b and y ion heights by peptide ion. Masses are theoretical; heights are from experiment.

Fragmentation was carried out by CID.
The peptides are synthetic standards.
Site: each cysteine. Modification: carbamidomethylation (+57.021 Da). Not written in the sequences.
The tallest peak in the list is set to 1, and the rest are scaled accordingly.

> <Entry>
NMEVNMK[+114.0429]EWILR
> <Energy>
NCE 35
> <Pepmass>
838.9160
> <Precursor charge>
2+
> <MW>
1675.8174
MZ,Abund,ion
246.09,0.09,b2
288.20,0.22,y2
375.13,0.39,b3
401.29,0.28,y3
474.20,0.18,b4
545.30,0.04,y7^2
587.37,0.59,y4
588.24,0.23,b5
602.32,0.05,y8^2
638.78,0.01,b9^2
651.85,0.14,y9^2
695.32,0.03,b10^2
716.41,1.00,y5
719.29,0.20,b6
751.86,0.02,b11^2
781.89,0.85,y11^2
958.55,0.55,y6
961.42,0.16,b7
1089.59,0.33,y7
1090.47,0.38,b8
1203.63,0.92,y8
1276.54,0.15,b9
1302.70,0.40,y9
1389.63,0.19,b10
1431.74,0.12,y10
1502.71,0.14,b11

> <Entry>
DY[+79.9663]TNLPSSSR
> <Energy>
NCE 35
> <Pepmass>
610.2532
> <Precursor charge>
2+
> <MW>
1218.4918
MZ,Abund,ion
349.18,0.02,y3
359.06,0.06,b2
436.22,0.02,y4
460.11,0.04,b3
533.27,1.00,y5
574.15,0.04,b4
646.35,0.05,y6
687.24,0.58,b5
760.39,0.05,y7
784.29,0.01,b6
861.44,0.07,y8

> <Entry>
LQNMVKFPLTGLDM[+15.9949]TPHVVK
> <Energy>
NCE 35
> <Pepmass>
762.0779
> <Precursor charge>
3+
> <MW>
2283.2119
MZ,Abund,ion
242.15,0.08,b2
246.18,0.06,y2
345.25,0.09,y3
356.19,0.06,b3
357.70,0.02,b6^2
414.23,0.03,y7^2
431.24,0.02,b7^2
471.74,0.08,y8^2
479.76,0.02,b8^2
482.31,0.04,y4
487.23,0.07,b4
528.28,0.09,y9^2
536.30,0.02,b9^2
556.79,0.06,y10^2
579.36,0.25,y5
586.30,0.13,b5
607.32,0.15,y11^2
615.34,0.06,b11^2
663.86,0.04,y12^2
680.41,0.12,y6
712.38,0.11,y13^2
714.40,0.04,b6
729.39,0.13,b13^2
785.92,0.06,y14^2
802.91,0.02,b14^2
827.44,0.15,y7
849.97,0.15,y15^2
853.44,0.07,b15^2
861.47,0.09,b7
899.50,0.26,y16^2
901.96,0.03,b16^2
942.47,0.30,y8
958.52,0.03,b8
965.02,0.19,y17^2
970.49,0.16,b17^2
1020.03,0.41,b18^2
1022.04,1.00,y18^2
1055.56,0.09,y9
1069.56,0.39,b19^2
1071.60,0.11,b9
1086.07,0.07,y19^2
1112.58,0.11,y10
1172.65,0.06,b10
1213.62,0.08,y11
1229.67,0.05,b11
1326.71,0.02,y12
1342.76,0.02,b12
1457.78,0.02,b13

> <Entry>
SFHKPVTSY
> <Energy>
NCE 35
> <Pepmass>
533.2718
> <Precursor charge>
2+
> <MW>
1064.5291
MZ,Abund,ion
182.08,0.06,y1
235.11,0.02,b2
269.11,0.10,y2
370.16,0.03,y3
372.17,0.09,b3
399.22,0.04,b7^2
416.22,1.00,y7^2
442.73,0.18,b8^2
489.76,0.05,y8^2
500.26,0.07,b4
566.28,0.08,y5
694.38,0.20,y6
696.38,0.09,b6
797.43,0.08,b7
831.44,0.15,y7
884.46,0.04,b8

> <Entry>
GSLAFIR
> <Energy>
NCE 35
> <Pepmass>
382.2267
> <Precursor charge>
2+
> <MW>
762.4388
MZ,Abund,ion
145.06,0.05,b2
175.12,0.06,y1
258.14,0.47,b3
288.20,0.15,y2
310.20,0.32,y5^2
329.18,0.40,b4
353.72,0.05,y6^2
435.27,0.63,y3
476.25,0.07,b5
506.31,1.00,y4
589.33,0.06,b6
619.39,0.14,y5

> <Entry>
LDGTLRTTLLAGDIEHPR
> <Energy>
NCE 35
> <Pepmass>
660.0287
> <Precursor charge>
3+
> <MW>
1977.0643
MZ,Abund,ion
205.12,0.02,y3^2
229.12,0.06,b2
269.64,0.02,y4^2
272.17,0.22,y2
286.14,0.04,b3
326.18,0.09,y5^2
379.21,0.02,b7^2
383.70,0.09,y6^2
387.19,0.02,b4
409.23,0.20,y3
412.21,0.13,y7^2
429.74,0.13,b8^2
447.73,0.27,y8^2
486.28,0.13,b9^2
500.27,0.04,b5
504.27,0.14,y9^2
538.27,0.38,y4
542.82,0.23,b10^2
560.81,0.17,y10^2
578.34,0.18,b11^2
606.85,0.12,b12^2
611.33,0.07,y11^2
651.36,1.00,y5
664.36,0.01,b13^2
720.91,0.06,b14^2
739.91,0.08,y13^2
757.42,0.05,b7
766.38,0.21,y6
785.43,0.04,b15^2
796.45,0.06,y14^2
823.41,0.71,y7
846.97,0.03,y15^2
853.96,0.46,b16^2
858.47,0.16,b8
875.48,0.27,y16^2
894.44,0.49,y8
902.48,0.05,b17^2
933.00,0.10,y17^2
971.55,0.20,b9
1007.53,0.07,y9
1084.64,0.19,b10
1120.61,0.01,y10
1155.67,0.07,b11
1212.69,0.03,b12
1327.72,0.06,b13
1440.81,0.02,b14
1569.85,0.01,b15

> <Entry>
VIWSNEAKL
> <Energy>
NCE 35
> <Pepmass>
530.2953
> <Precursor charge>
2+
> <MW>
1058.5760
MZ,Abund,ion
213.16,0.19,b2
230.64,0.04,y4^2
260.20,0.05,y2
331.23,0.04,y3
399.24,0.05,b3
424.22,0.24,y7^2
460.28,0.03,y4
464.75,0.14,b8^2
480.76,0.04,y8^2
486.27,0.05,b4
574.32,0.04,y5
661.35,0.14,y6
729.36,0.03,b6
800.39,0.13,b7
847.43,1.00,y7
928.49,0.12,b8
960.51,0.02,y8

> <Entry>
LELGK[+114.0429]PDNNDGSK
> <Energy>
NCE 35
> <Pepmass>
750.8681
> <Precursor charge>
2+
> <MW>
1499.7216
MZ,Abund,ion
243.13,0.04,b2
291.17,0.04,y3
356.22,0.03,b3
406.19,0.01,y4
413.24,0.20,b4
520.24,0.02,y5
544.75,0.06,y9^2
573.26,0.06,y10^2
629.80,0.41,y11^2
634.28,0.11,y6
655.38,0.44,b5
694.33,0.06,y12^2
846.36,1.00,y8
867.46,0.03,b7
1088.50,0.03,y9
1145.52,0.09,y10
1210.57,0.04,b10
1258.60,0.03,y11
1354.62,0.02,b12

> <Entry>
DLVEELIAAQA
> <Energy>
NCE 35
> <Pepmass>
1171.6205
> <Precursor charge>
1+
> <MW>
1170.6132
MZ,Abund,ion
586.36,0.02,y6
699.36,0.11,b6
812.44,0.26,b7
883.48,0.43,b8
954.51,1.00,b9
1082.57,0.26,b10

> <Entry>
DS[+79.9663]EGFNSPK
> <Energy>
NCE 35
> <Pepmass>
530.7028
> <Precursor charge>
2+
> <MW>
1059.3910
MZ,Abund,ion
244.17,0.15,y2
283.03,0.10,b2
331.20,0.33,y3
389.69,0.02,y7^2
412.08,0.07,b3
445.24,0.26,y4
469.10,0.04,b4
473.19,1.00,y8^2
592.31,0.13,y5
616.17,0.04,b5
649.33,0.49,y6
730.21,0.10,b6
778.37,0.18,y7
817.24,0.06,b7
914.29,0.01,b8